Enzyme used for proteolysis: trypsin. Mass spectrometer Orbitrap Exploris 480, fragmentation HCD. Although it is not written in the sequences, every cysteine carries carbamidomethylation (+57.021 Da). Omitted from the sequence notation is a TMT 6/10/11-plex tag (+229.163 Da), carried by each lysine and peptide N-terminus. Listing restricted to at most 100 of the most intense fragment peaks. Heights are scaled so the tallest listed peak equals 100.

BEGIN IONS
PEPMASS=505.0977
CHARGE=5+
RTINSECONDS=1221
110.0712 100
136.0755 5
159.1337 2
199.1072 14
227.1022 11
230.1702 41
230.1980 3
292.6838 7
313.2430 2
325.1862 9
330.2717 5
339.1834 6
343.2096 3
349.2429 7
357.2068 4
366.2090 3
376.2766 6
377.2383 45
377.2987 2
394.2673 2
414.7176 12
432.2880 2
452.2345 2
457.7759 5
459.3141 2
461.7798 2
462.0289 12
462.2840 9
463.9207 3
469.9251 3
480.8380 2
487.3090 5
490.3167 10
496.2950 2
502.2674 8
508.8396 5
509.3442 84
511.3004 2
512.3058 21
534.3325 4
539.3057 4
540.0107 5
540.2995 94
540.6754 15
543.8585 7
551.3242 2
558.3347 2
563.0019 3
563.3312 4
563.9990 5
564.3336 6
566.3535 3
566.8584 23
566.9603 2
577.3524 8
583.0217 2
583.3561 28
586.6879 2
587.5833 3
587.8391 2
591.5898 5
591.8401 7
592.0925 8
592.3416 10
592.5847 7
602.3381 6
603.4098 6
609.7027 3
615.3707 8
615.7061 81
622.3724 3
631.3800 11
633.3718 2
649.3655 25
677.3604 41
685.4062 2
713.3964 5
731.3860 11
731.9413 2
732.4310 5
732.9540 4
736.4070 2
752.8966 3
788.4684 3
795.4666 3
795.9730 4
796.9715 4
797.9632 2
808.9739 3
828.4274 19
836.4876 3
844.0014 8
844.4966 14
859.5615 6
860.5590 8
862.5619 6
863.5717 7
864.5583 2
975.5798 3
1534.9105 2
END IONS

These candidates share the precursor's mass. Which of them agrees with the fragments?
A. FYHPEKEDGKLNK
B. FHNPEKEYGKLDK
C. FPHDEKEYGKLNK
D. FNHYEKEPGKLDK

Candidate A. Counting the matched b and y ions gives 17 for A, 2 for B, 8 for C and 2 for D.

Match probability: 99%
Assigned peaks: 110.0712 is imm H, 136.0755 is imm Y, 199.1072 is int PE-CO, 227.1022 is int PE, 230.1702 is whole tag, 339.1834 is b(3)++, 349.2429 is a(1), 376.2766 is y(1), 377.2383 is b(1), 452.2345 is b(5)++, 459.3141 is int EK-CO, 463.9207 is b(7)+++, 480.8380 is y(4)++, 487.3090 is int EK, 490.3167 is y(2), 502.2674 is b(8)+++, 509.3442 is y(5)++, 512.3058 is a(2), 540.2995 is b(2), 566.8584 is y(6)++, 583.3561 is y(9)+++, 602.3381 is int KED, 603.4098 is y(3), 615.7061 is y(10)+++, 622.3724 is y(7)-H2O++, 631.3800 is y(7)++, 649.3655 is a(3), 677.3604 is b(3), 752.8966 is b(8)++, 828.4274 is int PEKED